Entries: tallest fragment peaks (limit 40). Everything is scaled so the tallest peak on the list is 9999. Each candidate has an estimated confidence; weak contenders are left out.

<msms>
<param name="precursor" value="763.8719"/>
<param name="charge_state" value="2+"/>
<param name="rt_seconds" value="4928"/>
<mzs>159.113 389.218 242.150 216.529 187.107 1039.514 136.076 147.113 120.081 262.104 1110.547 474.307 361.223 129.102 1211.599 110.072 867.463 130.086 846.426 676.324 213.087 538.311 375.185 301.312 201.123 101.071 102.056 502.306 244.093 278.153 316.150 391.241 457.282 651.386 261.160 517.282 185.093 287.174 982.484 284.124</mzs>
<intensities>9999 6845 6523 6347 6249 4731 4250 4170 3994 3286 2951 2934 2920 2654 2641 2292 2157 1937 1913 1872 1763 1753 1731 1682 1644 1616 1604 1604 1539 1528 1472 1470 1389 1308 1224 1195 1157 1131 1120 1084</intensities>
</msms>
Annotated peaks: 147.113 = y1 | 278.153 = y2 | 391.241 = y3 | 538.311 = y4 | 651.386 = y5 | 867.463 = y7 | 982.484 = y8 | 1039.514 = y9 | 1110.547 = y10 | 1211.599 = y11 | 187.107 = b2 | 316.150 = b3 | 129.102 = y1-18 | 130.086 = y1-17 | 159.113 = a2 | 244.093 = AGD internal | 261.160 = LF internal | 102.056 = E immonium | 120.081 = F immonium
ID: SVETAGDSELFLMK
Match confidence: near certain, 99%
Mods: none; Theoretical neutral mass: 1525.7334 Da; Cleavages seen: 11 of 13; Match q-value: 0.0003; Protein: Fascin (Fscn1, Q61553); Species: Mus musculus; Observed mass: 1525.729 Da; Stretches of unproven order: S1-V2, S8-E9

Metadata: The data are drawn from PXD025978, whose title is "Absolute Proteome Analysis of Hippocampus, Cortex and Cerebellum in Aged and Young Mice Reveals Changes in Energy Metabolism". The analysed material came from Mus musculus. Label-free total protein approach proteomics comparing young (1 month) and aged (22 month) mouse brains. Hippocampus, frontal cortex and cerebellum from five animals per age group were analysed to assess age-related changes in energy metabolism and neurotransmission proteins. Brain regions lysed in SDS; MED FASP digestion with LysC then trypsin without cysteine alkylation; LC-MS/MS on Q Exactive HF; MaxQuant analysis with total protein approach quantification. Experimental condition: strain: C57BL/10J; extract: SDS lysate, MED FASP LysC and trypsin digest. The digesting enzyme was trypsin. Fragment spectra were generated by HCD and measured on Q Exactive HF.